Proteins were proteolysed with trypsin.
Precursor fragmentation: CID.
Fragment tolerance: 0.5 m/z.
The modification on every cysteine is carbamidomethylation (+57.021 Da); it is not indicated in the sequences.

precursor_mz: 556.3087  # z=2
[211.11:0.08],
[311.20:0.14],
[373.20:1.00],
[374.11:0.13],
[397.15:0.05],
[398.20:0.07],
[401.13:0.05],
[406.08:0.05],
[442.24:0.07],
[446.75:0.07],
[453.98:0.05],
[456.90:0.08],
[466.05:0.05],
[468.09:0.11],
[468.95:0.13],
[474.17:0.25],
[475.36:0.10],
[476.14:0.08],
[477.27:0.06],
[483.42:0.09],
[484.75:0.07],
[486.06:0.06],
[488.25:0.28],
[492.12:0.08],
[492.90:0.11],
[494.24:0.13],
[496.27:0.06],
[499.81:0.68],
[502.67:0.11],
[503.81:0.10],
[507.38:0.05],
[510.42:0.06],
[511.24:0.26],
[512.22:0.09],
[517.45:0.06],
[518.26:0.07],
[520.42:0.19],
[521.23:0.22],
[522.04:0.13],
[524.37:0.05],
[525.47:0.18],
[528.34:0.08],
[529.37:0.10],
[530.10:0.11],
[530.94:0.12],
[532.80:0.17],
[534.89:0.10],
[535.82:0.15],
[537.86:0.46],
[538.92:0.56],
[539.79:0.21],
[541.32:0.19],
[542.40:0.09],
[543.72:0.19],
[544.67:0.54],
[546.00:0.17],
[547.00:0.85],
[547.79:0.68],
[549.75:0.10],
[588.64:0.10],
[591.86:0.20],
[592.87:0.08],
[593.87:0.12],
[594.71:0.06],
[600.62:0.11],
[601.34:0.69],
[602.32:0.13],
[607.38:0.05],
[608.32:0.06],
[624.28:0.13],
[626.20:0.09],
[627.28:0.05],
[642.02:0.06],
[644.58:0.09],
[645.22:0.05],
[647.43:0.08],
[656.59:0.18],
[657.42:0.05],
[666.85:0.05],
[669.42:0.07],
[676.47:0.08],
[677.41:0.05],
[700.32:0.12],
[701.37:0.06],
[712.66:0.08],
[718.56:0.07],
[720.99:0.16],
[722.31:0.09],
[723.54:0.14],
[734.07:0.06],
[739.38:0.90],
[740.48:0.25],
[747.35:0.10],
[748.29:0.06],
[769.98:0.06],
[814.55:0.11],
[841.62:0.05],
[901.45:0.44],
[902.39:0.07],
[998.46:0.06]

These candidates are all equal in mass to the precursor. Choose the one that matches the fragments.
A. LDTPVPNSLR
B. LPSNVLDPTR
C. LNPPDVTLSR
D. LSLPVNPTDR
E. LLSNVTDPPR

B, which is LPSNVLDPTR. b and y ions that find a matching peak: 3 for A, 12 for B, 3 for C, 8 for D and 2 for E.

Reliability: secure
Fragment assignments:
373.20: y3
488.25: y4
601.34: y5
700.32: y6
814.55: y7
901.45: y8
998.46: y9
499.81: y9²⁺
211.11: b2
511.24: b5
624.28: b6
739.38: b7
494.24: b5-NH3
607.38: b6-NH3
722.31: b7-NH3
547.00: precursor-H2O²⁺
374.11: y3 M+1
512.22: b5 M+1
602.32: y5 M+1
701.37: y6 M+1
740.48: b7 M+1
902.39: y8 M+1